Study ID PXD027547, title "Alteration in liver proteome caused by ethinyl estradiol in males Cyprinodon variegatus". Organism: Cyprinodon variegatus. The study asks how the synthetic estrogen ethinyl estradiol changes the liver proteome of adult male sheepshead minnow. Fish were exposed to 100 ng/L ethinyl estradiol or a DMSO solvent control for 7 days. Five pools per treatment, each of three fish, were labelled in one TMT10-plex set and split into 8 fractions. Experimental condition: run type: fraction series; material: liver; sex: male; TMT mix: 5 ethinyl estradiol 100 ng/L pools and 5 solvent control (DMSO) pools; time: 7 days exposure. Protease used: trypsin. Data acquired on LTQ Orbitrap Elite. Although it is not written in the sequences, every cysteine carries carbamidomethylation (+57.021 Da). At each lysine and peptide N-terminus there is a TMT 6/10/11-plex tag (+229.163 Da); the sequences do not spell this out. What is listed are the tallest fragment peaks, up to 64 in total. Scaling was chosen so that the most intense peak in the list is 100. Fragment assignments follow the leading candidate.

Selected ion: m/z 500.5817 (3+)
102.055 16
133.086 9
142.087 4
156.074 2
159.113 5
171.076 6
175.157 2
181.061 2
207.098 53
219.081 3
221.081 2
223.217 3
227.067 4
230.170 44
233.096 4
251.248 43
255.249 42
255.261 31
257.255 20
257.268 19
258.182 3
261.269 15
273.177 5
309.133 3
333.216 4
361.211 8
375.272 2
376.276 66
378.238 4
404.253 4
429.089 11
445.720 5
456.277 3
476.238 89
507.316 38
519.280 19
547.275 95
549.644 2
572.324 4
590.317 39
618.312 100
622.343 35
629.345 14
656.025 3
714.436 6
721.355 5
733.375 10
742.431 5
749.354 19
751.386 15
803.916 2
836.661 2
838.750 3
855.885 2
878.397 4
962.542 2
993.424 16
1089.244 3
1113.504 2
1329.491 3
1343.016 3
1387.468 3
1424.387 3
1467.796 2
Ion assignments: y1 = 376.276, y2 = 507.316, y3 = 622.343, y4 = 751.386, b1 = 361.211, b2 = 476.238, b3 = 547.275, b4 = 618.312, b5 = 749.354, b6 = 878.397, b7 = 993.424, y4-H2O = 733.375, a1 = 333.216, a3 = 519.280, a4 = 590.317, a5 = 721.355, immonium E = 102.055, whole tag = 230.170
Proposed peptide: MDAAMEDMK
Estimated confidence: firm, 99%
Formula: C56[13C]8H108N12[15N]2O20S3 | Calculated monoisotopic mass: 1498.7236 Da | Precursor mass error: -0.2 ppm | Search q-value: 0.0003